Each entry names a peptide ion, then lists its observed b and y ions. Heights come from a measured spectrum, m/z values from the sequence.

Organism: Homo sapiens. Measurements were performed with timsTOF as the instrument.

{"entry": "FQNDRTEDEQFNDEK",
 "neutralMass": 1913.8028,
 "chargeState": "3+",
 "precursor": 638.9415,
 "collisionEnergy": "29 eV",
 "msms": [[276.134, 467, "b2"], [276.155, 153, "y2"], [331.156, 123, "b5++"], [381.680, 178, "b6++"], [390.177, 72, "b3"], [390.680, 308, "y6++"], [391.182, 201, "y3"], [446.201, 290, "b7++"], [455.201, 187, "y7++"], [503.715, 159, "b8++"], [505.204, 240, "b4"], [505.225, 753, "y4"], [512.715, 199, "y8++"], [568.236, 331, "b9++"], [632.265, 235, "b10++"], [652.294, 418, "y5"], [661.305, 155, "b5"], [705.800, 193, "b11++"], [705.810, 233, "y11++"], [762.353, 246, "b6"], [762.821, 337, "b12++"], [763.324, 231, "y12++"], [780.352, 276, "y6"], [820.335, 471, "b13++"], [820.345, 999, "y13++"], [884.374, 333, "y14++"], [884.856, 163, "b14++"], [891.396, 344, "b7"], [909.395, 106, "y7"], [1006.422, 115, "b8"], [1024.422, 121, "y8"], [1135.465, 235, "b9"], [1153.464, 178, "y9"], [1254.512, 131, "y10"], [1263.524, 89, "b10"]]}

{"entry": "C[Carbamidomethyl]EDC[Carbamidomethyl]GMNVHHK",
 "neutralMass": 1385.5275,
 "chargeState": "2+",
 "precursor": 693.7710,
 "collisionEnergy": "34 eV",
 "msms": [[284.172, 965, "y2"], [290.081, 960, "b2"], [405.107, 470, "b3"], [421.231, 823, "y3"], [520.299, 646, "y4"], [565.138, 490, "b4"], [622.160, 348, "b5"], [634.342, 480, "y5"], [753.200, 421, "b6"], [765.382, 377, "y6"], [822.404, 735, "y7"], [867.243, 132, "b7"], [966.311, 671, "b8"], [982.435, 612, "y8"], [1097.462, 999, "y9"], [1103.370, 166, "b9"], [1226.504, 377, "y10"], [1240.429, 230, "b10"]]}

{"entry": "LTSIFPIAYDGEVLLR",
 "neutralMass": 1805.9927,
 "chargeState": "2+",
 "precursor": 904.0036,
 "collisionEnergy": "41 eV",
 "msms": [[288.203, 258, "y2"], [302.171, 492, "b3"], [415.255, 234, "b4"], [500.355, 210, "y4"], [562.324, 517, "b5"], [659.376, 366, "b6"], [686.420, 268, "y6"], [772.460, 463, "b7"], [801.446, 541, "y7"], [843.497, 273, "b8"], [964.510, 331, "y8"], [1006.561, 307, "b9"], [1035.547, 234, "y9"], [1148.631, 278, "y10"], [1178.609, 253, "b11"], [1245.684, 999, "y11"], [1307.652, 166, "b12"], [1392.752, 327, "y12"], [1505.836, 292, "y13"]]}

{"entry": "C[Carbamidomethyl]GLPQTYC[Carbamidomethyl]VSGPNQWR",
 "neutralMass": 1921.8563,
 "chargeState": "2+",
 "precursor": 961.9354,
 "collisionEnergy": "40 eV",
 "msms": [[331.143, 663, "b3"], [361.198, 692, "y2"], [556.255, 893, "b5"], [700.353, 432, "y5"], [757.374, 970, "y6"], [820.366, 682, "b7"], [844.406, 845, "y7"], [943.474, 999, "y8"], [980.396, 682, "b8"], [1079.465, 451, "b9"], [1103.505, 509, "y9"], [1166.497, 845, "b10"], [1223.518, 500, "b11"], [1266.568, 471, "y10"], [1367.616, 634, "y11"], [1592.727, 547, "y13"]]}

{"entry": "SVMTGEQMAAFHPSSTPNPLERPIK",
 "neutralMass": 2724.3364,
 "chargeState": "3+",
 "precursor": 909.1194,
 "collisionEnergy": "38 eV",
 "msms": [[318.148, 999, "b3"], [476.217, 607, "b5"], [718.399, 638, "y13++"], [733.319, 476, "b7"], [864.359, 230, "b8"], [931.500, 661, "y17++"], [1061.049, 645, "y19++"], [1154.081, 761, "y21++"], [1204.605, 346, "y22++"], [1270.125, 476, "y23++"]]}

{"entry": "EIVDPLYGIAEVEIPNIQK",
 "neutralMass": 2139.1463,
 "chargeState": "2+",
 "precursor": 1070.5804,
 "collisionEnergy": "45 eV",
 "msms": [[243.134, 550, "b2"], [275.171, 270, "y2"], [342.202, 188, "b3"], [388.255, 371, "y3"], [457.229, 353, "b4"], [554.282, 476, "b5"], [599.351, 999, "y5"], [667.366, 362, "b6"], [712.435, 319, "y6"], [830.429, 227, "b7"], [841.478, 454, "y7"], [887.451, 314, "b8"], [940.546, 331, "y8"], [1000.535, 144, "b9"], [1069.589, 319, "y9"], [1071.572, 284, "b10"], [1140.626, 528, "y10"], [1253.710, 310, "y11"], [1299.683, 384, "b12"], [1310.731, 545, "y12"], [1428.726, 236, "b13"], [1473.795, 183, "y13"], [1541.810, 148, "b14"], [1586.879, 144, "y14"]]}

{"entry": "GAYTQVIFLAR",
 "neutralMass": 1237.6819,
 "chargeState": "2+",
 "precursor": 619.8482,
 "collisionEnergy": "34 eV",
 "msms": [[246.156, 118, "y2"], [292.129, 274, "b3"], [359.240, 156, "y3"], [393.177, 194, "b4"], [506.309, 142, "y4"], [521.235, 161, "b5"], [619.393, 999, "y5"], [620.304, 76, "b6"], [718.461, 321, "y6"], [733.388, 109, "b7"], [846.520, 208, "y7"], [947.567, 272, "y8"], [1110.631, 255, "y9"]]}

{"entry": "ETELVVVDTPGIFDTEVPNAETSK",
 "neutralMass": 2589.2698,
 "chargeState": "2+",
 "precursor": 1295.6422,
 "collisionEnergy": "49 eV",
 "msms": [[234.145, 614, "y2"], [335.193, 132, "y3"], [473.224, 270, "b4"], [535.272, 626, "y5"], [572.293, 689, "b5"], [649.315, 155, "y6"], [671.361, 959, "b6"], [746.368, 890, "y7"], [770.429, 856, "b7"], [845.436, 580, "y8"], [885.456, 396, "b8"], [986.504, 999, "b9"], [1075.527, 270, "y10"], [1190.554, 402, "y11"], [1253.662, 798, "b12"], [1337.622, 368, "y12"], [1400.731, 465, "b13"], [1507.728, 333, "y14"], [1604.780, 304, "y15"]]}

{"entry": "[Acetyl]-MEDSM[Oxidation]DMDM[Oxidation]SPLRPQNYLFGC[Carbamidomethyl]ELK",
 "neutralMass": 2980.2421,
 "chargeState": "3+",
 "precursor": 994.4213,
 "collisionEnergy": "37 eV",
 "msms": [[303.101, 452, "b2"], [418.128, 738, "b3"], [505.160, 757, "b4"], [606.292, 585, "y5"], [652.195, 547, "b5"], [753.360, 293, "y6"], [762.885, 535, "y12++"], [767.222, 687, "b6"], [807.301, 662, "b13++"], [866.444, 305, "y7"], [867.953, 299, "y14++"], [911.469, 490, "y15++"], [1042.501, 395, "y17++"], [1108.021, 375, "y18++"], [1114.952, 579, "b18++"], [1160.325, 999, "b9"], [1165.534, 280, "y19++"], [1239.052, 465, "y20++"], [1282.568, 465, "y21++"], [1340.082, 439, "y22++"]]}

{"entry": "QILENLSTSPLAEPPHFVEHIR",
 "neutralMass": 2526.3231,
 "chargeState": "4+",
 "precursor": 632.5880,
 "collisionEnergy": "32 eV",
 "msms": [[425.262, 326, "y3"], [469.254, 591, "y7++"], [484.277, 265, "b4"], [517.780, 430, "y8++"], [554.305, 226, "y4"], [566.307, 565, "y9++"], [598.320, 395, "b5"], [630.828, 282, "y10++"], [653.373, 473, "y5"], [666.346, 487, "y11++"], [711.404, 591, "b6"], [722.888, 378, "y12++"], [771.415, 999, "y13++"], [798.436, 235, "b7"], [800.441, 182, "y6"], [864.452, 374, "b16++"], [865.455, 343, "y15++"], [908.971, 482, "y16++"], [937.500, 282, "y7"], [1034.553, 334, "y8"], [1131.606, 565, "y9"], [1260.648, 274, "y10"]]}